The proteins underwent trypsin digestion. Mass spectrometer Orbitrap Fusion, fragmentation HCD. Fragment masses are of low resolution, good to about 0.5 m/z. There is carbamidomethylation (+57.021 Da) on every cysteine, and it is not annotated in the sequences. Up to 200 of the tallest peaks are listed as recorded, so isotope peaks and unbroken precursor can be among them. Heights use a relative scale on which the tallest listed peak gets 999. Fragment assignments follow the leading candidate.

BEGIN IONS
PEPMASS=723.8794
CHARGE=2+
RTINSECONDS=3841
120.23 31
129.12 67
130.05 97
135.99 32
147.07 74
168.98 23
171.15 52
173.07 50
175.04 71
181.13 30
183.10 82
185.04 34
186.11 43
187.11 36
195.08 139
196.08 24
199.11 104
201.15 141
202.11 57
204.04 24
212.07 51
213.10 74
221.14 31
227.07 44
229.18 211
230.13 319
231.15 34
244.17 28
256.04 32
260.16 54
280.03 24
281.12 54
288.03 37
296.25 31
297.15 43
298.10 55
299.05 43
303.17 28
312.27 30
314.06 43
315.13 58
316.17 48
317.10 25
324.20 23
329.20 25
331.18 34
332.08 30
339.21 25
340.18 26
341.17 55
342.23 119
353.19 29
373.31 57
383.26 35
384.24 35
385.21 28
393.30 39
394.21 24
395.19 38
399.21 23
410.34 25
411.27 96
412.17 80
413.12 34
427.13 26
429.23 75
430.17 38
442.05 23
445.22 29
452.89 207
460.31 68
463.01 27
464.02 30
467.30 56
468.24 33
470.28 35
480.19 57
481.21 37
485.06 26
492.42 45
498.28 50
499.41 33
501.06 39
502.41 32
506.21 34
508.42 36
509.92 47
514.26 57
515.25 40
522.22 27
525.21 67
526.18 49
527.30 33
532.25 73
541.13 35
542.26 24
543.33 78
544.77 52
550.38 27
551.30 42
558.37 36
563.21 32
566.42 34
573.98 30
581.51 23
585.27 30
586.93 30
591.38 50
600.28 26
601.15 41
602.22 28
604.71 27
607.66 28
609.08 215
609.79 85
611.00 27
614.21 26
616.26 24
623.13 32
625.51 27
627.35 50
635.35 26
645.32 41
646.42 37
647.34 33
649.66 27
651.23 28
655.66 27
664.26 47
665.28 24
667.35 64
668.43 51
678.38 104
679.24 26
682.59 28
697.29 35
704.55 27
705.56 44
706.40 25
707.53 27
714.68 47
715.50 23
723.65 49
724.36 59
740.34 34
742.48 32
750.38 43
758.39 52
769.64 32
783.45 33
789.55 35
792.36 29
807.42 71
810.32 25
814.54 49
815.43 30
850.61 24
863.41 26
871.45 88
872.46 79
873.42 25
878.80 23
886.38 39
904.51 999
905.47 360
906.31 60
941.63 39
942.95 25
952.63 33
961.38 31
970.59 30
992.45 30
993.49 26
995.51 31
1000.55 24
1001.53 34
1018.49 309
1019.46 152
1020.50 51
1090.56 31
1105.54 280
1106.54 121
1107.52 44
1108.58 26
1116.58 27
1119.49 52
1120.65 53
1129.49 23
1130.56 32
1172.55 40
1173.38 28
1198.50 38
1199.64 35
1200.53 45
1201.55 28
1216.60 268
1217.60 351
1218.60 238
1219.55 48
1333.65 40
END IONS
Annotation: -
Sequence: no reliable match